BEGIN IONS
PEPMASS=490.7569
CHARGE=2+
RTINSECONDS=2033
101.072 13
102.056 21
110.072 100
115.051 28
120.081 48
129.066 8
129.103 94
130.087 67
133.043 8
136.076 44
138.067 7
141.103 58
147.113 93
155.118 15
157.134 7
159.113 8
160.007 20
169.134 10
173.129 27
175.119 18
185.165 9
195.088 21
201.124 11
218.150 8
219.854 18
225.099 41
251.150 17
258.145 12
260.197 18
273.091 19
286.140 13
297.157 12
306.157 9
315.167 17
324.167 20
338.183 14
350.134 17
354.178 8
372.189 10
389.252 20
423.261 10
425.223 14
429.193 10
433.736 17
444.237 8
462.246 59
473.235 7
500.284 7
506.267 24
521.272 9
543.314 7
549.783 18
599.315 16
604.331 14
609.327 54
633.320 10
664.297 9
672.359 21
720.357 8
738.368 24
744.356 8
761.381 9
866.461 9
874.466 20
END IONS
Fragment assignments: y1 +K 147.113, y2 +I 260.197, y3 +Y 423.261, y5 +GE 609.327, y6 +E 738.368, b2 +K(gg)E 372.189, y1-H2O 129.103, y1-NH3 130.087, y6-H2O 720.357, b2-H2O 354.178, internal-GEY 350.134, E immonium 102.056, Y immonium 136.076
Top candidate: K(gg)EGEYIK
Estimated confidence: 0.98
PTMs: a diglycine remnant of ubiquitin on K1
Elemental formula: C43H69N11O15
Calculated monoisotopic mass: 979.4975 Da
Error: +1.8 ppm
Share of listed intensity explained: 34%
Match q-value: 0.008
Source protein: Small ubiquitin-related modifier 1 (SUMO1, P63165)
Organism: Homo sapiens
Order not fixed by the main ion series: G3-E4

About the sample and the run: Taxonomy: Homo sapiens. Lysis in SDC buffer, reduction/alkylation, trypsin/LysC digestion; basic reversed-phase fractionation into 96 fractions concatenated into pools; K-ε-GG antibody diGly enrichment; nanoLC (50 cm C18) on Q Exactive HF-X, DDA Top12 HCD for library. Enzymatic digestion was performed using trypsin. Fragmentation used: HCD.